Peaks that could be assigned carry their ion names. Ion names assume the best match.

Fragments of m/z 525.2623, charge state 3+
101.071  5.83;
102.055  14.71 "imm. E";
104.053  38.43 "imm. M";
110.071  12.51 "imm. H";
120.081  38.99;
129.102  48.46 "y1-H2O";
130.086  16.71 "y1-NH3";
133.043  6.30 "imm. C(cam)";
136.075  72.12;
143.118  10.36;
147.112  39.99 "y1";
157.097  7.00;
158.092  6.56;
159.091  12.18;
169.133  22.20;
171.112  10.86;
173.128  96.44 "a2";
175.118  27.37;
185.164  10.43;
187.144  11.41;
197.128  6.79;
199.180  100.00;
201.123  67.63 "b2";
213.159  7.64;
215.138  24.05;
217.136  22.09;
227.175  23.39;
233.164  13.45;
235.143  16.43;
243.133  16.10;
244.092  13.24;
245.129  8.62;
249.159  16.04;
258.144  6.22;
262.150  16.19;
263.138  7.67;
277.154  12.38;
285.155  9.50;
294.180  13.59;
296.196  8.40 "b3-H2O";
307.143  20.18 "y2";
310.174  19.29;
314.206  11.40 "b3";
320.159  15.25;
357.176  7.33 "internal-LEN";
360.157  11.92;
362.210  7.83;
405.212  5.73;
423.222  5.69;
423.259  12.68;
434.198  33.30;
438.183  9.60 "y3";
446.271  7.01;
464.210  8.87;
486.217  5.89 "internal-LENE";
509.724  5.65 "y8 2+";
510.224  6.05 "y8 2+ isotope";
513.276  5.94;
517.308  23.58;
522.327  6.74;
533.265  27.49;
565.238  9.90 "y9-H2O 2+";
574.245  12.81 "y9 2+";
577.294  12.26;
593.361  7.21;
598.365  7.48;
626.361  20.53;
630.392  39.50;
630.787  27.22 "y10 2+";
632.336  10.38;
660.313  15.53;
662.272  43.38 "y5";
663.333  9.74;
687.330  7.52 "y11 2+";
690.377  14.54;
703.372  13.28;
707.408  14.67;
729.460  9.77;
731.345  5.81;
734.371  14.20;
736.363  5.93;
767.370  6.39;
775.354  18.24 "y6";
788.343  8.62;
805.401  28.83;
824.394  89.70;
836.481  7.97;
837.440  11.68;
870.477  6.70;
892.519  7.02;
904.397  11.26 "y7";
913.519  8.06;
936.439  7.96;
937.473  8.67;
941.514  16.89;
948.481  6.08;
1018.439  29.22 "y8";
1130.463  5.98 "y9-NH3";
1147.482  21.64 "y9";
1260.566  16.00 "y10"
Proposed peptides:
1. ISILENEIHSMC(cam)K	99%
Molecular formula: C66H112N18O22S2; Precursor error: +0.7 ppm; Explained intensity: 34%; From protein: Tropomyosin-1-like (LOC116307355, A0A6P8J928); Location: 148-160
Likely interfering peptide: LIGGGMVEFK [z=2] - b2 (227.175); y2 (294.180); y3 (423.222); y7 (767.370); y8 (824.394); y9 (937.473)

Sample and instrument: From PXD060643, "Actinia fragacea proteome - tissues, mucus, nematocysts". The material is from Actinia fragacea. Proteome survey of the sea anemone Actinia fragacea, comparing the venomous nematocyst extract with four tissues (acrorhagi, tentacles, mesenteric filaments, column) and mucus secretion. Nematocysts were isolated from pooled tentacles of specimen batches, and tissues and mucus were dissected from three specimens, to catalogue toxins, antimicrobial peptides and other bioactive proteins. Digestion enzyme: trypsin. Tandem mass spectra were obtained on Q Exactive HF.